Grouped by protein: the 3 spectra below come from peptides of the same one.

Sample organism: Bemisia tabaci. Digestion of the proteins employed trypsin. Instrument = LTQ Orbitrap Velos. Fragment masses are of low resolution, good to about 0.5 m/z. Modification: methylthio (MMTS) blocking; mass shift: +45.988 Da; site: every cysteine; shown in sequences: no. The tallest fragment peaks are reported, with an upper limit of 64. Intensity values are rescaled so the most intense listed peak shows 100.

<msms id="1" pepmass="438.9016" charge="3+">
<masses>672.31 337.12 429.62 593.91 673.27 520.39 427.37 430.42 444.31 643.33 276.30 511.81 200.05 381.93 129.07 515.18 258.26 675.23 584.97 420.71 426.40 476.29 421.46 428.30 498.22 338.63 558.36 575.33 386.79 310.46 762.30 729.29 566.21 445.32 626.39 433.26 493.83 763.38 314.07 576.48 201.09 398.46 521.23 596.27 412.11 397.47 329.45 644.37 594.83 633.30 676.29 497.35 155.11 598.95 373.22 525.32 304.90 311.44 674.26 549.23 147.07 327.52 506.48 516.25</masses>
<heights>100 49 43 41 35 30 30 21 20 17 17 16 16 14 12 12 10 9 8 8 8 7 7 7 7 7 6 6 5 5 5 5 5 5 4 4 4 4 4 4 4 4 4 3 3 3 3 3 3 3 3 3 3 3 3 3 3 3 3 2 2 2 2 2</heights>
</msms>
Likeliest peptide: KAEDAKPVAEEK, probability 99%
What each peak is: y1-18 at 129.07; y1 at 147.07; b2 at 200.05; b5^2 or y2-18 at 258.26; y2 at 276.30; y6^2 at 337.12; b8^2 at 420.71; y8-18^2 or b4-17 at 427.37; b4 at 444.31; b4 13C at 445.32; y4 at 476.29; y9^2 at 493.83; b5 at 515.18; b5 13C at 516.25; b10^2 at 520.39; y5 at 575.33; b11^2 or y11-18^2 at 584.97; y11^2 at 593.91; b6 at 643.33; b6 13C at 644.37; y6 at 672.31; y6 13C at 673.27

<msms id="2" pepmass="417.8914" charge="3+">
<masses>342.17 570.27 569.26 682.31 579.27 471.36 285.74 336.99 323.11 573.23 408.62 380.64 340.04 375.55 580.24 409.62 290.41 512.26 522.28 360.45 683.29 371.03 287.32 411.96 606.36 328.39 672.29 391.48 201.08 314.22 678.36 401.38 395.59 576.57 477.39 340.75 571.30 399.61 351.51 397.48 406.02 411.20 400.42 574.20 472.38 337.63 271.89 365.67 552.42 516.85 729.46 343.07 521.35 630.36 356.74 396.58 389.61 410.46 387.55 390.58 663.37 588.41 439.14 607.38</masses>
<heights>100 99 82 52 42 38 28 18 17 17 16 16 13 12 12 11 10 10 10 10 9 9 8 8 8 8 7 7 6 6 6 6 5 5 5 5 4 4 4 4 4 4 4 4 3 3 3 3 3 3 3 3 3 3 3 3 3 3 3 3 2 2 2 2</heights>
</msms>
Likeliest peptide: KQDVVIGDYSK, probability 98%
What each peak is: b6^2 or y6^2 at 342.17; b7^2 at 371.03; parent-18^3 at 411.96; b4 at 471.36; b4 13C at 472.38; y4 at 512.26; y5 at 569.26; b5 at 570.27; b5 13C at 571.30; y6 at 682.31; y6 13C at 683.29

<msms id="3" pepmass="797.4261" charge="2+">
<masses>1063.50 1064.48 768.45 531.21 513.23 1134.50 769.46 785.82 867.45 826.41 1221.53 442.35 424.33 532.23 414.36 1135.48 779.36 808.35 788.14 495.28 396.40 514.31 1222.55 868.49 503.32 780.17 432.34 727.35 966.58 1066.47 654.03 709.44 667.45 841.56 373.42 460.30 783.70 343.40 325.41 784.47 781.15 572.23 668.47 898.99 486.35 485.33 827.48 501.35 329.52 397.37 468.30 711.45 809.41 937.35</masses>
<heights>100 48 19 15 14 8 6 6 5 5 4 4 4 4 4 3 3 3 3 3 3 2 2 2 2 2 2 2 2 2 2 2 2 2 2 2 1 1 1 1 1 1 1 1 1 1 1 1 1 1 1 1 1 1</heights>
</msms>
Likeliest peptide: VSDASAPVVPVAADAPK, probability 99%
What each peak is: a5 at 432.34; b5-18 at 442.35; a6 at 503.32; b6-18 at 513.23; b6-18 13C at 514.31; b6 at 531.21; y8 at 768.45; y8 13C at 769.46; b9-18 at 808.35; b9-18 13C at 809.41; b9 at 826.41; b9 13C at 827.48; y9 at 867.45; y9 13C at 868.49; y11 at 1063.50; y11 13C at 1064.48; y12 at 1134.50; y12 13C at 1135.48; y13 at 1221.53; y13 13C at 1222.55

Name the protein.
Neurofilament heavy polypeptide-like protein (A0A7S5HG90).

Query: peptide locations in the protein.
KQDVVIGDYSK (24-34), VSDASAPVVPVAADAPK (35-51), KAEDAKPVAEEK (130-141).

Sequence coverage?
The coverage comes to 40 of 393 residues, or 10%.